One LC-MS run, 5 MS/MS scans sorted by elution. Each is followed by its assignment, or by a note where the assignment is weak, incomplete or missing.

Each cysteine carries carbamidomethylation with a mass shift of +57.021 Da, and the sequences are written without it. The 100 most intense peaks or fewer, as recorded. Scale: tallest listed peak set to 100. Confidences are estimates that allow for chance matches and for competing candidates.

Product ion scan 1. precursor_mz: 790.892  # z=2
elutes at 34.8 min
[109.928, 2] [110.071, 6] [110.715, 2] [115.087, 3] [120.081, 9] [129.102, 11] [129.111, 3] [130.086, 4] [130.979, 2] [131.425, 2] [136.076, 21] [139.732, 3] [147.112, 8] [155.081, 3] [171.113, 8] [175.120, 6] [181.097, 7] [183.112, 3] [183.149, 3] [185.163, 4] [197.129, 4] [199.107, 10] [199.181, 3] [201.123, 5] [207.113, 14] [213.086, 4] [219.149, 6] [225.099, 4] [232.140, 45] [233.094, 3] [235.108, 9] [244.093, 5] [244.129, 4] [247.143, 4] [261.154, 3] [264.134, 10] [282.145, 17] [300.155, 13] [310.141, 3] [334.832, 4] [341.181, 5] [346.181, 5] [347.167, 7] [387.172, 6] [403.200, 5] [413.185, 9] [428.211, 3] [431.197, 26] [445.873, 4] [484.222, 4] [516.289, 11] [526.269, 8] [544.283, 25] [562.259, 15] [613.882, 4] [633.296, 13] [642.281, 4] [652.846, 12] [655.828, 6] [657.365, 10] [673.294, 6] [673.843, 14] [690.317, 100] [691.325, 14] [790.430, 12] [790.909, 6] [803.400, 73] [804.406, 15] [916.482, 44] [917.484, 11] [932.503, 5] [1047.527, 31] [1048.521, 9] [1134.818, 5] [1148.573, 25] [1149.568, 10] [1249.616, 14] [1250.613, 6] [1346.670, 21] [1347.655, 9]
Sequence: YAPTTMLIGATNN[Deamidated]GR, probability 0.98
Modifications: deamidation on N13 | Chemical formula: C67H109N19O23S | Matched intensity: 73% | Cleavages seen: 12 of 14
Fragment ions: 175.120 -> y1+, 232.140 -> y2+, 347.167 -> y3+, 562.259 -> y5+, 633.296 -> y6+, 690.317 -> y7+, 803.400 -> y8+, 916.482 -> y9+, 1047.527 -> y10+, 1148.573 -> y11+, 1249.616 -> y12+, 1346.670 -> y13+, 673.843 -> y13++, 235.108 -> b2+, 673.294 -> y7-NH3+, 207.113 -> a2+, 171.113 -> int(IG), 181.097 -> int(PT-H2O), 199.107 -> int(PT), 233.094 -> int(TM), 282.145 -> int(PTT-H2O), 300.155 -> int(PTT), 346.181 -> int(TML), 431.197 -> int(PTTM), 544.283 -> int(PTTML), 657.365 -> int(PTTMLI), 136.076 -> immonium Y, 691.325 -> y7+ 13C, 804.406 -> y8+ 13C, 917.484 -> y9+ 13C, 1048.521 -> y10+ 13C, 1149.568 -> y11+ 13C, 1250.613 -> y12+ 13C

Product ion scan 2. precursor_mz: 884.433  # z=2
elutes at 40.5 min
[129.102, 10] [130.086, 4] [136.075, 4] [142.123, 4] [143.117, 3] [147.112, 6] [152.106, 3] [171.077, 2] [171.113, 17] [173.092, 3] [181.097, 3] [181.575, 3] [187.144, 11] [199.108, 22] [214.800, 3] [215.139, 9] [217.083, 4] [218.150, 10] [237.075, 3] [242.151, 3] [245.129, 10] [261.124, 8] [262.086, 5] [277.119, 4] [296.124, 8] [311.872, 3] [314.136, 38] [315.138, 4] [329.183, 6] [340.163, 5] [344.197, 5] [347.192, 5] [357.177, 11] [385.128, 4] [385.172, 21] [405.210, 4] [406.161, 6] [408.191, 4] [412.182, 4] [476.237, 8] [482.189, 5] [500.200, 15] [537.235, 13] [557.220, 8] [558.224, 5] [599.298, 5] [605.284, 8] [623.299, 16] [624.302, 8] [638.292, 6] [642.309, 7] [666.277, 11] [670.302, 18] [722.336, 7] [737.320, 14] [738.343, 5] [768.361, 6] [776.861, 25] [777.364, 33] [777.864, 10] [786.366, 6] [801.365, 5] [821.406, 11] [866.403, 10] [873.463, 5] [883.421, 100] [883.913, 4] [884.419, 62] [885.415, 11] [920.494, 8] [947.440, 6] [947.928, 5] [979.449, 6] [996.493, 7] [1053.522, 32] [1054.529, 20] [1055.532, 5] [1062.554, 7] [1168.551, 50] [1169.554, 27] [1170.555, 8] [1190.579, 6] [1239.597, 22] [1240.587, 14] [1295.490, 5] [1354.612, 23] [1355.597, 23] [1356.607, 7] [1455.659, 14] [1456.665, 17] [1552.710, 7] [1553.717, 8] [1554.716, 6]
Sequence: LTPTDAN[Deamidated]GIPYFEEAK with an M+1 precursor, probability 0.90
Modifications: deamidation on N7 | Chemical formula: C80H119N17O28 | Matched intensity: 54% | Cleavages seen: 13 of 15
Fragment ions: 147.112 -> y1+, 218.150 -> y2+, 347.192 -> y3+, 476.237 -> y4+, 623.299 -> y5+, 786.366 -> y6+, 996.493 -> y8+, 1053.522 -> y9+, 1168.551 -> y10+, 1239.597 -> y11+, 1354.612 -> y12+, 1455.659 -> y13+, 1552.710 -> y14+, 776.861 -> y14++, 215.139 -> b2+, 599.298 -> b6+, 129.102 -> y1-H2O+, 130.086 -> y1-NH3+, 329.183 -> y3-H2O+, 768.361 -> y6-H2O+, 187.144 -> a2+, 296.124 -> int(PTD-H2O), 314.136 -> int(PTD), 357.177 -> int(AN[Deamidated]GI), 385.172 -> int(PTDA), 406.161 -> int(FEE), 408.191 -> int(PYF), 500.200 -> int(PTDAN[Deamidated]), 537.235 -> int(PYFE), 557.220 -> int(PTDAN[Deamidated]G), 666.277 -> int(PYFEE), 136.075 -> immonium Y, 315.138 -> int(PTD) 13C, 558.224 -> int(PTDAN[Deamidated]G) 13C, 624.302 -> y5+ 13C, 777.364 -> y14++ 13C, 777.864 -> y14++ 13C2, 1054.529 -> y9+ 13C, 1055.532 -> y9+ 13C2, 1169.554 -> y10+ 13C, 1170.555 -> y10+ 13C2, 1456.665 -> y13+ 13C, 1553.717 -> y14+ 13C, 1554.716 -> y14+ 13C2

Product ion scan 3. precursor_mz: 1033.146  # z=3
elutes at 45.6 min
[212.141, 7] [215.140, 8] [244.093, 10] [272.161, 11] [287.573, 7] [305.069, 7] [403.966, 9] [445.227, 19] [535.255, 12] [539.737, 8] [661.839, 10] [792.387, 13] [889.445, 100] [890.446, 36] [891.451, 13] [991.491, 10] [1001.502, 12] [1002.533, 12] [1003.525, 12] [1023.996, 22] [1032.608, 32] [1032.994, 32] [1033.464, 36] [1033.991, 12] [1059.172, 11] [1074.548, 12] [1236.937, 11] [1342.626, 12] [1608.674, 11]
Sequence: ENLNNLGHVTYSFN[Deamidated]GSGECLPGSICVEK with an M+1 precursor, probability 0.65; else ENLNNLGHVTYSFNGSGECLPGSICVEK with an M+2 precursor, probability 0.20
Fragment ions (top candidate): 535.255 -> y4+, 792.387 -> y7+, 889.445 -> y8+, 445.227 -> y8++, 1002.533 -> y9+, 244.093 -> b2+, 991.491 -> b9+, 1342.626 -> b12+, 1074.548 -> b10-H2O+, 890.446 -> y8+ 13C, 891.451 -> y8+ 13C2

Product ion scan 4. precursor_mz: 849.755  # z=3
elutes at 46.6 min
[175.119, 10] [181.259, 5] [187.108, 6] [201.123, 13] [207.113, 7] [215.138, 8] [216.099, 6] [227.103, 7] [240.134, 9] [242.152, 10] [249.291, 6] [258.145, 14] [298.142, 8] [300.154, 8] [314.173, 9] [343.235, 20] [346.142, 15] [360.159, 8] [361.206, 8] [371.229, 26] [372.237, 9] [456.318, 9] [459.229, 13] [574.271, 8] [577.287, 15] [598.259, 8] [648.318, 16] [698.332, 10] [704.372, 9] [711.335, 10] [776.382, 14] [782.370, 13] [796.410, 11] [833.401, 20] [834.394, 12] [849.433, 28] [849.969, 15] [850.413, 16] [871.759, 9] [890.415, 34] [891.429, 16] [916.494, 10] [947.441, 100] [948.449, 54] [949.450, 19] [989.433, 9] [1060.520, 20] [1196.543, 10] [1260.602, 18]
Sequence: VDMIVEGENP[Oxidation]AIAELGGGGAATDVDK with an M+3 precursor, probability 0.85
Modifications: oxidation on P10 | Chemical formula: C106H174N28O42S | Matched intensity: 51% | Cleavages seen: 11 of 25
Fragment ions: 361.206 -> y3+, 577.287 -> y5+, 648.318 -> y6+, 776.382 -> y8+, 833.401 -> y9+, 890.415 -> y10+, 947.441 -> y11+, 1060.520 -> y12+, 1260.602 -> y14+, 346.142 -> b3+, 459.229 -> b4+, 187.108 -> a2+, 300.154 -> int(ELG), 314.173 -> int(IAE), 360.159 -> int(DMI), 948.449 -> y11+ 13C, 949.450 -> y11+ 13C2

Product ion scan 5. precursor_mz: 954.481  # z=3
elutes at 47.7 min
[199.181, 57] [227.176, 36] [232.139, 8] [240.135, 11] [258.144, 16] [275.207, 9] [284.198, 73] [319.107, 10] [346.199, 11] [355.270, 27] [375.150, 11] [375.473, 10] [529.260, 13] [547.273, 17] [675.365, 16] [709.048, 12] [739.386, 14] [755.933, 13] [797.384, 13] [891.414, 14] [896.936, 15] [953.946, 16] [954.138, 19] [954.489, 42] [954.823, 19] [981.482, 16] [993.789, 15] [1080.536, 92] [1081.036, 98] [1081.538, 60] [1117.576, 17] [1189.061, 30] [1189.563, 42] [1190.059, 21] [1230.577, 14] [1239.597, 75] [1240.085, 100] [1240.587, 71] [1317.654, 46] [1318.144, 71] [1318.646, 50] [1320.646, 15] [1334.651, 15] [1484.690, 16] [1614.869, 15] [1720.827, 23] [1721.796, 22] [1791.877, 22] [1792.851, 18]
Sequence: LLGVTGCPTGIAHTYMAEEALKEAAEK with an M+1 precursor, probability 0.90
Modifications: only the fixed ones | Chemical formula: C124H202N32O41S2 | Matched intensity: 51% | Cleavages seen: 11 of 26
Fragment ions: 547.273 -> y5+, 675.365 -> y6+, 1117.576 -> y10+, 1720.827 -> y15+, 1791.877 -> y16+, 981.482 -> y18++, 1080.536 -> y20++, 1189.061 -> y22++, 1239.597 -> y23++, 227.176 -> b2+, 284.198 -> b3+, 258.144 -> y2-H2O+, 529.260 -> y5-H2O+, 1230.577 -> y23-H2O++, 199.181 -> a2+, 319.107 -> int(TGC), 1081.036 -> y20++ 13C, 1081.538 -> y20++ 13C2, 1189.563 -> y22++ 13C, 1190.059 -> y22++ 13C2

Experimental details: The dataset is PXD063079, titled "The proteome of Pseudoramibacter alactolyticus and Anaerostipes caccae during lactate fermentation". Organisms in this study: Anaerostipes caccae and Pseudoramibacter alactolyticus. Mid-exponential cell pellets lysed by bead beating in deoxycholate/B-PER, TCA precipitation, reduction/alkylation, trypsin digestion, C18 tip cleanup; label-free nanoLC-MS/MS on Q Exactive, C18, positive mode, Top10 DDA. Experimental condition: material: cells; time: mid-exponential phase. The digestion used trypsin. Instrument: Q Exactive, HCD.